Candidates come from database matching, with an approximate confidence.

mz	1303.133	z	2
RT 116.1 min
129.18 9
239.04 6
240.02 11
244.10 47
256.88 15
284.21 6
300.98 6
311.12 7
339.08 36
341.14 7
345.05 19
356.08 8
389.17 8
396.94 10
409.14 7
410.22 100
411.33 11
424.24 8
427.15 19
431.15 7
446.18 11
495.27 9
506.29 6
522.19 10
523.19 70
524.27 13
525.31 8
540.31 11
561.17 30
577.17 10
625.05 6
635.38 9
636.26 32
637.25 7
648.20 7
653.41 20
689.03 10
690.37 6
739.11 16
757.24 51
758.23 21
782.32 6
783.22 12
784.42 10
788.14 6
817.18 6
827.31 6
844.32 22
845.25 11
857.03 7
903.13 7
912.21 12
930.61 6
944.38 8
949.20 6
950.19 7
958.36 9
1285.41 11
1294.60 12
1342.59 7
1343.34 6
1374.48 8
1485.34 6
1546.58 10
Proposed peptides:
#1 QQVALLMQM[Oxidation]TAEESANSPVDTTPK [leaning]
#2 QQVALLM[Oxidation]QMTAEESANSPVDTTPK [doubtful]
Localization is not certain.
Species: Mus musculus
Ion assignments for the leading candidate:
* 239.04 = b2-18
* 240.02 = b2-17
* 244.10 = y2
* 256.88 = b2
* 339.08 = b3-17
* 345.05 = y3
* 356.08 = b3
* 409.14 = b4-18
* 410.22 = b4-17
* 411.33 = b4-17+i
* 427.15 = b4
* 446.18 = y4
* 522.19 = b5-18
* 523.19 = b5-17
* 524.27 = b5-17+i
* 540.31 = b5
* 561.17 = y5
* 635.38 = b6-18
* 636.26 = b6-17
* 637.25 = b6-17+i
* 653.41 = b6
* 757.24 = y7
* 758.23 = y7+i
* 827.31 = y8-17
* 844.32 = y8
* 845.25 = y8+i
* 912.21 = b8
* 958.36 = y9
* 1342.59 = b12-18
* 1374.48 = y13
* 1546.58 = y15

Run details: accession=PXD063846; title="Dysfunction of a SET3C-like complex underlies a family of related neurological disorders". Sample from Mus musculus. The study asks how neurodevelopmental disorder genes TBLR1, ANKRD11 and SETD5 assemble with the NCoR corepressor into a SET3C-like complex, and whether pathogenic missense mutations disrupt it. Tagged wild-type or mutant baits (TBLR1-mCherry in TBLR1-null Flp-In T-REx 293 cells, EGFP-ANKRD11, EGFP-SETD5) were immunoprecipitated in triplicate transfections and co-purifying proteins were identified by mass spectrometry. Recorded for this sample: material: cells; treatment: bait: wild-type EGFP-ANKRD11. Peptides were generated by digestion with trypsin. How were the ions fragmented? By HCD. Fragment masses are of low resolution, good to about 0.5 m/z.